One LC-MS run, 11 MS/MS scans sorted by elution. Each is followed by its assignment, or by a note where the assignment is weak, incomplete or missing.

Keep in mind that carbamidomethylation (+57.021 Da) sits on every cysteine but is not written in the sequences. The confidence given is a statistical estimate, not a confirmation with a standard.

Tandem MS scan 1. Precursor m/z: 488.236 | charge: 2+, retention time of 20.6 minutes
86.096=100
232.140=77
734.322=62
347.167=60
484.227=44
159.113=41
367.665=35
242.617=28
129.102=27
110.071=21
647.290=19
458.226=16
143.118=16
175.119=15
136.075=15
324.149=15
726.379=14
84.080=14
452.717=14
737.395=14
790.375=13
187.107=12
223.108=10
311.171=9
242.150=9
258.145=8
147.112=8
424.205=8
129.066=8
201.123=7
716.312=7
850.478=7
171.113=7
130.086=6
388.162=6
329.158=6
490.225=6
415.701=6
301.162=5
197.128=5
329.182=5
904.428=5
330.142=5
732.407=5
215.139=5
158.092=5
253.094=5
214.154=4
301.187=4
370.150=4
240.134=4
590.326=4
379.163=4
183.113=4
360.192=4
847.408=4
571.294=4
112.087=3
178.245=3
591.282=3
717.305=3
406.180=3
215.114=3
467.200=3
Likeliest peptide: unidentified

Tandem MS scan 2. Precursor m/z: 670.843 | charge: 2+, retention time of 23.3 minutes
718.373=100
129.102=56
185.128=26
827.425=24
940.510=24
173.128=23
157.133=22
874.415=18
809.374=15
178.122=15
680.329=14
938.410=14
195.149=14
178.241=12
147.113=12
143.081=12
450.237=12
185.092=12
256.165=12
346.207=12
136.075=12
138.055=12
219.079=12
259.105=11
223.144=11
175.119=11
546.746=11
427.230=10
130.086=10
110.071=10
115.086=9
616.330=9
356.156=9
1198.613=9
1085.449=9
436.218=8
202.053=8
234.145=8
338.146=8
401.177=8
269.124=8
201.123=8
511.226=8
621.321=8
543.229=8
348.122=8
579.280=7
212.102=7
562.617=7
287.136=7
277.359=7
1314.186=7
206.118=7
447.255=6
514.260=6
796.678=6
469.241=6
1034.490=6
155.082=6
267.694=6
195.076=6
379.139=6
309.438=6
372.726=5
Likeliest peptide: no peptide assigned
Some peaks fit a peptide that may have been co-isolated: ALAM[Oxidation]EETEGM[Oxidation]VK (2+), giving 147.113 y1, 185.128 b2, 256.165 b3, 450.237 y4, 579.280 y5, 680.329 y6, 809.374 y7, 938.410 y8, 1085.449 y9

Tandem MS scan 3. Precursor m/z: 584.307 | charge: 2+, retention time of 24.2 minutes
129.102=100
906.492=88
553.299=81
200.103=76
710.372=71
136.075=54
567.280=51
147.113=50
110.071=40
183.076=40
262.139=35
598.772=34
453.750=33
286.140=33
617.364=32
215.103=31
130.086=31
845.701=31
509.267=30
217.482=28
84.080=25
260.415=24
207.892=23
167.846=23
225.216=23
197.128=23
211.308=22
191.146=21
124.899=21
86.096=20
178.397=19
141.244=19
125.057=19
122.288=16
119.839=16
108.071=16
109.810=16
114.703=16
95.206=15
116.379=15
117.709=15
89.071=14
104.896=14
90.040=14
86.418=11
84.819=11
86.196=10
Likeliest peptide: no peptide assigned

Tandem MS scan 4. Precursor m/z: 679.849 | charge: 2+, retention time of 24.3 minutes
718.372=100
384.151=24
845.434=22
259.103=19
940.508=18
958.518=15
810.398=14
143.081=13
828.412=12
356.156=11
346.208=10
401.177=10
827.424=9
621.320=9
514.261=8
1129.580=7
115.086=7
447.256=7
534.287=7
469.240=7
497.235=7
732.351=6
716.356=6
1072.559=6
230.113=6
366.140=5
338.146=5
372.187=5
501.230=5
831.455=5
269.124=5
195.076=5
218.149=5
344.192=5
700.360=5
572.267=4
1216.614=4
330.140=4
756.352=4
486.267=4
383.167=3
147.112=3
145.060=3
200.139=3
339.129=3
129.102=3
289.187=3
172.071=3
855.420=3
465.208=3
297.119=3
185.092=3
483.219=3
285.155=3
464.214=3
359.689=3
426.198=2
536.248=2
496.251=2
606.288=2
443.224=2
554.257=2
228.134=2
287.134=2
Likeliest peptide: QGTNLVVGEDAQK (moderate, 75%)
Fragment ions: 147.112 y1, 346.208 y3, 845.434 y8, 958.518 y9, 1072.559 y10, 287.134 b3, 401.177 b4, 514.261 b5, 129.102 y1-H2O, 443.224 y4-H2O, 572.267 y5-H2O, 827.424 y8-H2O, 828.412 y8-NH3, 940.508 y9-H2O, 269.124 b3-H2O, 383.167 b4-H2O, 384.151 b4-NH3, 496.251 b5-H2O, 497.235 b5-NH3, 486.267 a5

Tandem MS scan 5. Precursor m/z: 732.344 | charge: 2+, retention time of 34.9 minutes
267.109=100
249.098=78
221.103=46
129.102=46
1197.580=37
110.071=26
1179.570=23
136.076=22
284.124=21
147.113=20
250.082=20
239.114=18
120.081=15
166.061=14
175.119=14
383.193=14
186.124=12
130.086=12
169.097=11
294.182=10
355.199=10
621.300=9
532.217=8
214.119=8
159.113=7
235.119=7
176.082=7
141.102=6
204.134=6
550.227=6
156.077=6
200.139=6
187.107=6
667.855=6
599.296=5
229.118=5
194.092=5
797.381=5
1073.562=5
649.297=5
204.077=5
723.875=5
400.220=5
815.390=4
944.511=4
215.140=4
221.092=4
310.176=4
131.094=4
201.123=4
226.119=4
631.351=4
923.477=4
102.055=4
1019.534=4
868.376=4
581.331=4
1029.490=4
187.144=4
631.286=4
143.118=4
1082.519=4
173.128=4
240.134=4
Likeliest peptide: unknown

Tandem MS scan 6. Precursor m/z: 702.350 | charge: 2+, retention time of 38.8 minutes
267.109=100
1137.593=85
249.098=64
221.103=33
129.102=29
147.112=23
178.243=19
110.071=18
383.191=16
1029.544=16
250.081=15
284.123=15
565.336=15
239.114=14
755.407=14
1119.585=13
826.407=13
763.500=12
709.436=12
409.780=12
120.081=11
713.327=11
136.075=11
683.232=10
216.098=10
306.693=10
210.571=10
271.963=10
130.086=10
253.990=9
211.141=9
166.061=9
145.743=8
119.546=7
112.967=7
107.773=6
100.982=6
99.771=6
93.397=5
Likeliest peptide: no confident match

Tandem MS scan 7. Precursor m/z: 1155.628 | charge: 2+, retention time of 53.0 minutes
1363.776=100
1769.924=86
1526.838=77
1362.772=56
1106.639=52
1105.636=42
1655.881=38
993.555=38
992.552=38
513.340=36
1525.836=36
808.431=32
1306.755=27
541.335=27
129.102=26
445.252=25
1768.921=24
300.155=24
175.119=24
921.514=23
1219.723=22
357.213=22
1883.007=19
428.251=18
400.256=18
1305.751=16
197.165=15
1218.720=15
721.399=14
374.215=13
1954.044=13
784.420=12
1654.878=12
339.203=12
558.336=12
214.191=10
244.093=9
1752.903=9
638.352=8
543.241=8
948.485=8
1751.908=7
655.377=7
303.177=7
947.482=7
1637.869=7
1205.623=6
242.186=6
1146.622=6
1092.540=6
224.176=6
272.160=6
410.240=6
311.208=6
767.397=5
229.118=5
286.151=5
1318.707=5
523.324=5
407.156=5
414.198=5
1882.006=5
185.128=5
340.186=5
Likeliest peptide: none found
Some peaks fit a peptide that may have been co-isolated: KLDAINEYGSILALSYIAAQR (2+), giving 175.119 y1, 242.186 b2, 303.177 y2, 357.213 b3, 374.215 y3, 428.251 b4, 445.252 y4, 541.335 b5, 558.336 y5, 655.377 b6, 721.399 y6, 784.420 b7, 808.431 y7, 921.514 y8, 947.482 b8, 992.552 y9, 1105.636 y10, 1218.720 y11, 1305.751 y12, 1362.772 y13, 1525.836 y14, 1654.878 y15, 1768.921 y16, 1882.006 y17

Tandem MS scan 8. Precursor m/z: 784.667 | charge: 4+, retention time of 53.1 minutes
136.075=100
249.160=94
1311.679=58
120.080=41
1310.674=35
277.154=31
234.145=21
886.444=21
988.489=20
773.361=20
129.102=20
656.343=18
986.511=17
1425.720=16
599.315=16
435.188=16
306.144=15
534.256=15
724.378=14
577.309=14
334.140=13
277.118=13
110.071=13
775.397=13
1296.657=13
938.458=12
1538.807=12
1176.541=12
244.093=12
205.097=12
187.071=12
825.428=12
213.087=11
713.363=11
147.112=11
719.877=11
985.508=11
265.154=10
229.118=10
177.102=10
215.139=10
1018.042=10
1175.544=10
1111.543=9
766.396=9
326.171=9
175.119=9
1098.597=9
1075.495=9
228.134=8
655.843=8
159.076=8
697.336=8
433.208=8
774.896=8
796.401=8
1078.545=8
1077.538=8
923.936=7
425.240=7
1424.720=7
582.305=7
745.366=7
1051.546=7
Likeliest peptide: KTHLTVSGQLEGELGATALGAIYTFGPTFR (low, 60%)
Fragment ions: 175.119 y1, 577.309 y5, 724.378 y6, 825.428 y7, 988.489 y8, 1018.042 b21++, 306.144 int TFG, 110.071 imm H, 120.080 imm F, 136.075 imm Y
Likely co-fragmented peptide: GEGFTDYVDM[Oxidation]IFR (2+), giving 187.071 b2, 244.093 b3, 582.305 y4, 697.336 y5, 796.401 y6, 1175.544 y9

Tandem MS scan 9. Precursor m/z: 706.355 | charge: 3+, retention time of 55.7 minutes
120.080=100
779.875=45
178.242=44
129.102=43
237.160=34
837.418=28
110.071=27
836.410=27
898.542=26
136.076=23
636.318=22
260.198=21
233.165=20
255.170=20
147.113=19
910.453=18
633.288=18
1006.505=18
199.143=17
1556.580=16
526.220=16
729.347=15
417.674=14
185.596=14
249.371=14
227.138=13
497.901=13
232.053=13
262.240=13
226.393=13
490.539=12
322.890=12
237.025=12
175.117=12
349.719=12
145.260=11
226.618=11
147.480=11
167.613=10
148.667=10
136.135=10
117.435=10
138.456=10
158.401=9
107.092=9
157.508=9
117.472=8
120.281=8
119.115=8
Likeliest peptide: unidentified

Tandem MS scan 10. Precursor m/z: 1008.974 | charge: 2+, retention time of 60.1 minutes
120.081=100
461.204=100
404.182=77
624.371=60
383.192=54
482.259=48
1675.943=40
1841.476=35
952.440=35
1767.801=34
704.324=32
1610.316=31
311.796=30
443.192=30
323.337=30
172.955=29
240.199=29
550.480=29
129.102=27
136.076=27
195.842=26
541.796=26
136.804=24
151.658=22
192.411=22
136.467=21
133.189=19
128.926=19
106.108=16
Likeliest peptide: no reliable match

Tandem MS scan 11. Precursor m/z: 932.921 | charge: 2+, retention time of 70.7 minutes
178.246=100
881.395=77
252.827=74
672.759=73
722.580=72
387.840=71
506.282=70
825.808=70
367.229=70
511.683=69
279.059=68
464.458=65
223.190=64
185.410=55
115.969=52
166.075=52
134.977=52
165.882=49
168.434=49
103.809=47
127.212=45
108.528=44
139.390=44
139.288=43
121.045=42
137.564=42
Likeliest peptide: no reliable match

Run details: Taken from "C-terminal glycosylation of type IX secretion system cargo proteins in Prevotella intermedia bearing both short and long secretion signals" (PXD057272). The analysed material came from Prevotella intermedia ATCC 25611 = DSM 20706. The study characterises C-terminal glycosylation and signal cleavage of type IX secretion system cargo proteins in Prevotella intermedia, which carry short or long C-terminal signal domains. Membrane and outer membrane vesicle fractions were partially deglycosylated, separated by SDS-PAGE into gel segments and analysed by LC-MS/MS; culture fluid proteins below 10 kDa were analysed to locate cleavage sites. Experimental condition: strain: ATCC 25611; medium: brain-heart infusion and tryptic soy broth with hemin, vitamin K and cysteine; time: 24 h growth. Proteolytic enzyme: trypsin. MS instrument: Orbitrap Fusion Lumos.